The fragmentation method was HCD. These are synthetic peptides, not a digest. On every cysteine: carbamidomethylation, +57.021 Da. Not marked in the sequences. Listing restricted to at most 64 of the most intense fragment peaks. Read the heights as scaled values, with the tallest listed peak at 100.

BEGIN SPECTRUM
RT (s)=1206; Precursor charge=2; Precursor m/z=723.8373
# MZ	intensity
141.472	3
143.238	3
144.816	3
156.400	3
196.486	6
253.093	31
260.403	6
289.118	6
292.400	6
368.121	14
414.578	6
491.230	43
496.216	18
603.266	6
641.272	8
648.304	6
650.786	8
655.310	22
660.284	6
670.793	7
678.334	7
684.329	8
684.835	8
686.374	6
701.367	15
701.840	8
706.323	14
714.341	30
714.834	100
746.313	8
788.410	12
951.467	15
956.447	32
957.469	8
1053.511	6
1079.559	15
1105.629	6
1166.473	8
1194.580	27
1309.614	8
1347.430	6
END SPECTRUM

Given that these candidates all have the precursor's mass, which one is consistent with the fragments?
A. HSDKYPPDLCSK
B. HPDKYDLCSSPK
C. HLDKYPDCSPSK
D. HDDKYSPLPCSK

D
Matched b and y ions: 4 for A, 3 for B, 3 for C and 14 for D.

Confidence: very strong, 99%
Ions assigned:
491.230 → y4
701.367 → y6 +PL
951.467 → y8 +YS
1079.559 → y9 +K
1194.580 → y10 +D
1309.614 → y11 +D
655.310 → y11²⁺
253.093 → b2 +HD
368.121 → b3 +D
496.216 → b4 +K
746.313 → b6 +YS
956.447 → b8 +PL
1053.511 → b9 +P
650.786 → b11²⁺ +CS
641.272 → b5-H2O
714.834 → prec-H2O²⁺